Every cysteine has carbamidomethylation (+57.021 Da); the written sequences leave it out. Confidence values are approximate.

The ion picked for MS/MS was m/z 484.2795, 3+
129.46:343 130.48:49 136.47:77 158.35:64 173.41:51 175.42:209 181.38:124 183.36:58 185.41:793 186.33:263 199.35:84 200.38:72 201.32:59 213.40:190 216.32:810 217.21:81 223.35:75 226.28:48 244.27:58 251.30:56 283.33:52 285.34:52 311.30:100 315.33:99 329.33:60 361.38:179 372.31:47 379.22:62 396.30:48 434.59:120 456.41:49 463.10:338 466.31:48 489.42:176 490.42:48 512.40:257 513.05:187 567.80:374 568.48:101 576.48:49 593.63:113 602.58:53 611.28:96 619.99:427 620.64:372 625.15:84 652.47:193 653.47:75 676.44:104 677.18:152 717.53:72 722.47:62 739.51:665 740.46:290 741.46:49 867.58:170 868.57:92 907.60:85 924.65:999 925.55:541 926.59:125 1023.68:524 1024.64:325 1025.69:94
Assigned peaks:
m/z 361.38: y2
m/z 181.38: y2++
m/z 489.42: y3
m/z 652.47: y4
m/z 739.51: y5
m/z 867.58: y6
m/z 434.59: y6++
m/z 924.65: y7
m/z 463.10: y7++
m/z 1023.68: y8
m/z 512.40: y8++
m/z 576.48: y9++
m/z 619.99: y10++
m/z 676.44: y11++
m/z 213.40: b2
m/z 722.47: y5-NH3
m/z 907.60: y7-NH3
m/z 185.41: a2
m/z 490.42: y3 M+1
m/z 653.47: y4 M+1
m/z 740.46: y5 M+1
m/z 868.57: y6 M+1
m/z 925.55: y7 M+1
m/z 1024.64: y8 M+1
Candidates, best first: {"VLSQVGKSYKWR": "99%"}
Chemical formula: C67H107N19O17
Calculated monoisotopic mass: 1449.8092 Da
Precursor neutral mass: 1449.817 Da
Order not fixed by the main ion series: W11-R12

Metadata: Source organism: Trypanosoma brucei. Sample details: strain: procyclic form 29-13; material: mitochondrial extract; extract: streptavidin pulldown of biotinylated proteins; genotype: RESC8-TurboID, RESC14 RNAi. Digest: trypsin. MS/MS on Orbitrap Fusion Lumos, fragmentation by HCD. MS2 resolution: low (0.5 m/z tolerance).